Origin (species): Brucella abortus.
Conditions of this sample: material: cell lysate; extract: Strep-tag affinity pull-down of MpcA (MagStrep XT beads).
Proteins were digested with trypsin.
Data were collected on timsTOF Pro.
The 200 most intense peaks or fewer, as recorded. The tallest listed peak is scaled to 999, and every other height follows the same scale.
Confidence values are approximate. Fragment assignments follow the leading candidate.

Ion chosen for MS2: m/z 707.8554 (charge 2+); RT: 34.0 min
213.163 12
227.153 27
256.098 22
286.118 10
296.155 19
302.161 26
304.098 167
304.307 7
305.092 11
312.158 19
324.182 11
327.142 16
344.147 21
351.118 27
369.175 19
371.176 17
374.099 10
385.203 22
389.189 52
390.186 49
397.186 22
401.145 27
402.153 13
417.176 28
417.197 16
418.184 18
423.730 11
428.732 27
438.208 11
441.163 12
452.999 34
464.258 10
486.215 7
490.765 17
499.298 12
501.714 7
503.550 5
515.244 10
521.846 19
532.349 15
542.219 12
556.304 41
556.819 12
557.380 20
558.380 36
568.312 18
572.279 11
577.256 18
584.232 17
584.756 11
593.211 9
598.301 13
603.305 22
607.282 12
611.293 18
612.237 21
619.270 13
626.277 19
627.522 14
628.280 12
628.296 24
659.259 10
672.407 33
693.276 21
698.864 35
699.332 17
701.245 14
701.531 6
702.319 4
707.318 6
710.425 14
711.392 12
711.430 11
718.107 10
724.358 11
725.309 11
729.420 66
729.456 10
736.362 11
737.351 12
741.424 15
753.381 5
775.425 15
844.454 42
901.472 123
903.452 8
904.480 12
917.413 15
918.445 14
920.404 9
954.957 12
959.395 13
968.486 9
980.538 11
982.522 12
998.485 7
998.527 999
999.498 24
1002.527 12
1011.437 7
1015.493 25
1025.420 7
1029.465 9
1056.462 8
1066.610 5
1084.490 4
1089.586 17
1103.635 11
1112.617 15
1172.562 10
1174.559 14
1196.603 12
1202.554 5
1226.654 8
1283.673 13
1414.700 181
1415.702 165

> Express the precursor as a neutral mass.
It comes to 1413.696 Da, via (m/z − 1.00728) × 2.

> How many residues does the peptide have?
14 residues.

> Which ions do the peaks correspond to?
y5 at 557.380 | y6 +D at 672.407 | y7 +G at 729.420 | y8 +N[Deamidated] at 844.454 | y9 +G at 901.472 | y10 +P at 998.527 | y11^2 +L at 556.304 | y12 +D at 1226.654 | y13 +G at 1283.673 | b3 +MGD at 304.098 | b4 +L at 417.176 | b11 at 1056.462 | y10-H2O^2 at 490.765 | a4 at 389.189 | p-NH3^2 at 699.332 | p at 1414.700 | p+i at 1415.702

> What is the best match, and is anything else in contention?
MGDLPGN[Deamidated]GDVVIAR [firm, 99%]

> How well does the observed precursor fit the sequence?
The calculated m/z is 707.8534, so the error is +2.8 ppm.

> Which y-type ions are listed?
y5, y6, y7, y8, y9, y10, y11, y12 and y13.